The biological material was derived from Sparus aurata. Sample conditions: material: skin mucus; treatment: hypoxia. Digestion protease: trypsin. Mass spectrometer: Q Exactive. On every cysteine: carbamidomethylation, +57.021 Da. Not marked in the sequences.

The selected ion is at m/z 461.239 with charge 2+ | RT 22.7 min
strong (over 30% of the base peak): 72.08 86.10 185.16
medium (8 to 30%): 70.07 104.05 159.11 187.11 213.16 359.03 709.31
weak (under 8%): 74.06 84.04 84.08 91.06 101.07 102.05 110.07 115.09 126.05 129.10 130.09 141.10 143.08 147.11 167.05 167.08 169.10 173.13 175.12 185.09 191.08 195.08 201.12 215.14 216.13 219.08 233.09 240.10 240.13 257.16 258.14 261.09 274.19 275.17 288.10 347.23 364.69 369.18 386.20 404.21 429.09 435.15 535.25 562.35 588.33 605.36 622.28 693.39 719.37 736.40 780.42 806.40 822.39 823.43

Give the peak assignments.
147.11 y1, 275.17 y2, 404.21 y3, 535.25 y4, 622.28 y5, 709.31 y6, 822.39 y7, 213.16 b2, 129.10 y1-H2O, 130.09 y1-NH3, 257.16 y2-H2O, 258.14 y2-NH3, 386.20 y3-H2O, 185.16 a2, 173.13 internal-LS-CO, 191.08 internal-SM-CO, 201.12 internal-LS, 219.08 internal-SM, 233.09 internal-ME-CO, 261.09 internal-ME, 435.15 internal-SSME, 72.08 Imm-V, 84.04 Imm-E-H2O, 84.08 Imm-K-NH3, 86.10 Imm-L/I, 101.07 Imm-Q, 102.05 Imm-E, 104.05 Imm-M

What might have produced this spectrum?
VLSSMEQK
Chance of being right: 99%
Next best: none

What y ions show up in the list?
y1, y2, y3, y4, y5, y6 and y7.

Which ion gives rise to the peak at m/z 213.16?
The peak at m/z 213.16 is the ion b2, which here means the first 2 residues (VL), charge 1+.

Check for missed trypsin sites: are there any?
No site was missed.

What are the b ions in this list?
b2.